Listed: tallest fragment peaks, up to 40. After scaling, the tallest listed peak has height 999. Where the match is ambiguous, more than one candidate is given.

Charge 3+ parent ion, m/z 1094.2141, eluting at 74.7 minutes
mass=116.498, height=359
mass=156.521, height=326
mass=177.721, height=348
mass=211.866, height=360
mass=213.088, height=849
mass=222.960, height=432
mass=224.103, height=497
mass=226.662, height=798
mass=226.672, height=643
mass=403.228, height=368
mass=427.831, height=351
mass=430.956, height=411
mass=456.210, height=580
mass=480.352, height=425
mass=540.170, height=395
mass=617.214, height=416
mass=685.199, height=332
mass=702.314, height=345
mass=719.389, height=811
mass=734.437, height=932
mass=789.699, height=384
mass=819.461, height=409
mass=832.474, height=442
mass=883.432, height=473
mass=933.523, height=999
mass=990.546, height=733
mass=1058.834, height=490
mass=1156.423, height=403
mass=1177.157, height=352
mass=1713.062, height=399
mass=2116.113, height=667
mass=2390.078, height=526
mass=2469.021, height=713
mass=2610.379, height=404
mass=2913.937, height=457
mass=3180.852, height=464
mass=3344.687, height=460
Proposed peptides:
* [+304.2071]-LEGDLTGPSVDVEVPDVELEC[+45.9877]PDAK[+304.2071], very likely
PTMs: a TMTpro tag on the N-terminus, methylthio (MMTS) blocking on C21 and a TMTpro tag on K25 | Matched intensity: 23% | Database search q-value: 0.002 | Organism: Homo sapiens | Neutral mass: 3279.620 Da
Annotated peaks: 719.39 -> b4, 734.44 -> y4, 832.47 -> b5, 883.43 -> y5, 933.52 -> b6, 990.55 -> b7

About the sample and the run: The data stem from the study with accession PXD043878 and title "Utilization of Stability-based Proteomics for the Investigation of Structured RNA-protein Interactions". The sample was prepared from Homo sapiens. Sample conditions: strain: LNCaP; material: nuclear lysate. Digestion enzyme: trypsin. The mass spectrometer used was Orbitrap Exploris 480, with HCD as the fragmentation method.